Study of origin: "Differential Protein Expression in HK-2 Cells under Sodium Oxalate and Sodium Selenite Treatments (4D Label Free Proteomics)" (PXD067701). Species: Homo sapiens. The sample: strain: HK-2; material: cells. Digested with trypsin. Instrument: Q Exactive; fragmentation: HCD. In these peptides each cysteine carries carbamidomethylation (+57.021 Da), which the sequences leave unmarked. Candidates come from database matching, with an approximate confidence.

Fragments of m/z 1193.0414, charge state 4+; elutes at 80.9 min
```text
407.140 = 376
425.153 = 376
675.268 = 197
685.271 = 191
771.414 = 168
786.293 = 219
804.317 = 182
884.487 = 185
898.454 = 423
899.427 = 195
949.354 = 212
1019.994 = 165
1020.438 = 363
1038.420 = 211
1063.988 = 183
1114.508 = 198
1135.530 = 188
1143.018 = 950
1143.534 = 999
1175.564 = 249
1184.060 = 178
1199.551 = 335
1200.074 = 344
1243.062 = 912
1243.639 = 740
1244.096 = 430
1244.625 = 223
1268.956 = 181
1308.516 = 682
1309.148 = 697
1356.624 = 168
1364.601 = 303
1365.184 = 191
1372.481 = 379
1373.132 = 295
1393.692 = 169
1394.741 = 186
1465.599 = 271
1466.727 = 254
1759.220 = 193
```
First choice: YTCMFTYASQGGTNEQWQMSLGTSEDHQHFTCTIWRPQGK
Match confidence: 90%
PTMs: only the fixed ones
Calculated mass: 4768.0628 Da
Precursor error: +15.4 ppm
Bonds covered: 12 of 39
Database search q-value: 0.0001
From protein: Myeloid-derived growth factor (MYDGF, Q969H8)
Neutral mass: 4768.136 Da
Marked peaks:
```text
407.140 = 376 b3-H2O
425.153 = 376 b3
675.268 = 197 ?
685.271 = 191 ?
771.414 = 168 y6
786.293 = 219 b6-H2O
804.317 = 182 b6
884.487 = 185 y7
898.454 = 423 y14++
899.427 = 195 ?
949.354 = 212 b7-H2O
1019.994 = 165 ?
1020.438 = 363 ?
1038.420 = 211 b8
1063.988 = 183 y17++
1114.508 = 198 y18++
1135.530 = 188 ?
1143.018 = 950 y19++
1143.534 = 999 ?
1175.564 = 249 ?
1184.060 = 178 ?
1199.551 = 335 y20++
1200.074 = 344 ?
1243.062 = 912 y21++
1243.639 = 740 ?
1244.096 = 430 ?
1244.625 = 223 ?
1268.956 = 181 ?
1308.516 = 682 ?
1309.148 = 697 ?
1356.624 = 168 ?
1364.601 = 303 ?
1365.184 = 191 ?
1372.481 = 379 ?
1373.132 = 295 ?
1393.692 = 169 y11
1394.741 = 186 ?
1465.599 = 271 ?
1466.727 = 254 ?
1759.220 = 193 ?
```